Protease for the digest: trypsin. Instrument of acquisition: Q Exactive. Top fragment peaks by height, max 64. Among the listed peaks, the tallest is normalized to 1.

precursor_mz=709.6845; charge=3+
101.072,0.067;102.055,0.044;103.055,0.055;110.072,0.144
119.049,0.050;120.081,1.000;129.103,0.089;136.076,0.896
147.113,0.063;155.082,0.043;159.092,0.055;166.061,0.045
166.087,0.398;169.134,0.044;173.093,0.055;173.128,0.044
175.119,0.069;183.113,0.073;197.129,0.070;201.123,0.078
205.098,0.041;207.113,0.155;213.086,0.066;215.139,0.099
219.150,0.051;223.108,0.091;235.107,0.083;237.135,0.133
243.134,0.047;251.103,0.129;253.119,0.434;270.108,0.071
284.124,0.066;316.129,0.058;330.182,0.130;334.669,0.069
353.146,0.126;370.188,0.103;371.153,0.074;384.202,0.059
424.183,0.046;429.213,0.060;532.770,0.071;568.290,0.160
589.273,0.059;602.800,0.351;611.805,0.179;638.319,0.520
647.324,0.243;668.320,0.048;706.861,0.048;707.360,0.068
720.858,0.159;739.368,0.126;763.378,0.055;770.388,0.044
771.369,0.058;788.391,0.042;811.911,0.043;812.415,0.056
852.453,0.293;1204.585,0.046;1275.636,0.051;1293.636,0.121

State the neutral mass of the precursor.
The value is 2126.032 Da, the product of (m/z − 1.00728) and 3.

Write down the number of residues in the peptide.
The peptide is 19 residues long.

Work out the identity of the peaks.
| m/z | ion |
|---|---|
| 120.081 | imm(F) |
| 136.076 | imm(Y) |
| 638.319 | b12-H2O++ |
| 253.119 | y2 |
| 166.087 | y1 |
| 602.800 | b11-H2O++ |
| 852.453 | b7 |
| 647.324 | b12++ |
| 611.805 | b11++ |
| 568.290 | b10++ |
| 720.858 | b13++ |
| 110.072 | imm(H) |
| 237.135 | b2 |
| 251.103 | int(YS) |
| 739.368 | b6 |
| 1293.636 | b12 |
| 370.188 | b6++ |
| 223.108 | int(YS-CO) |
| 235.107 | y2-H2O |
| 201.123 | int(VT) |
| 183.113 | int(VT-H2O) |
| 532.770 | b9++ |
| 334.669 | b5++ |
| 284.124 | int(PDA) |
| 213.086 | int(PD) |
| 384.202 | b3 |
| 812.415 | b15-H2O++ iso1 |
| 173.093 | int(TA) |
| 1275.636 | b12-H2O |
| 1204.585 | b11-H2O |
| 173.128 | int(VT-CO) |
| 770.388 | b14++ |
| 811.911 | b15-H2O++ |
| 155.082 | int(TA-H2O) |

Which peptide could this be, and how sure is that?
{"VHFFHALPDASAFVTAYSF": "99%"}

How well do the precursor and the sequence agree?
Expected m/z 709.6827; deviation +2.6 ppm.

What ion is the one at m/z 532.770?
Assignment for m/z 532.770: b9++, i.e. the first 9 residues (VHFFHALPD), charge 2+.

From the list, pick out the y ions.
y1 and y2.

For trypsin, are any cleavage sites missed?
Missed sites: 0.